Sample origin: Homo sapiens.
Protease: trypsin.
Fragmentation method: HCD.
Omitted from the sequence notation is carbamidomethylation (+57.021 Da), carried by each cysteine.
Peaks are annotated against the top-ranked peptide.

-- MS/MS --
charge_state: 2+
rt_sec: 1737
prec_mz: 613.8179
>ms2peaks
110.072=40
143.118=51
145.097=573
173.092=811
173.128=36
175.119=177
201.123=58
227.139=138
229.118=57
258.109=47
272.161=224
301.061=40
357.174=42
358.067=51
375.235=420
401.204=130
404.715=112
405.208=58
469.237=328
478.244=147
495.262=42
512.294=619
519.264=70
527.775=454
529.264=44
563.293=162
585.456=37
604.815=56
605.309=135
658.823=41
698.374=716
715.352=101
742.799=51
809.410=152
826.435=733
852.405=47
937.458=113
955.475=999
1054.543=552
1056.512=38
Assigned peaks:
y1 175.119
y3 375.235
y4 512.294
y5 698.374
y6 826.435
y7 955.475
y7²⁺ 478.244
y8 1054.543
y8²⁺ 527.775
y9²⁺ 563.293
b2 173.092
b3 272.161
b4 401.204
b5 529.264
b7 852.405
y6-NH3 809.410
y6-H2O²⁺ 404.715
y6-NH3²⁺ 405.208
y7-H2O 937.458
y7-H2O²⁺ 469.237
y8-NH3²⁺ 519.264
a2 145.097
precursor-H2O²⁺ 604.815
precursor-NH3²⁺ 605.309
int(SL-CO) 173.128
int(SL) 201.123
int(VE) 229.118
int(EQ) 258.109
H immonium 110.072
Assignment: TAVEQWHSLR
Assignment confidence: very high
PTMs: none | Molecular formula: C54H83N17O16 | Error: +0.7 ppm | Share of listed intensity explained: 93% | Bonds covered: 8 of 9 | Source protein: Synaptotagmin-17 (SYT17, Q9BSW7) | Position in protein: 449-458 | Precursor neutral mass: 1225.621 Da | Stretches of unproven order: S8-L9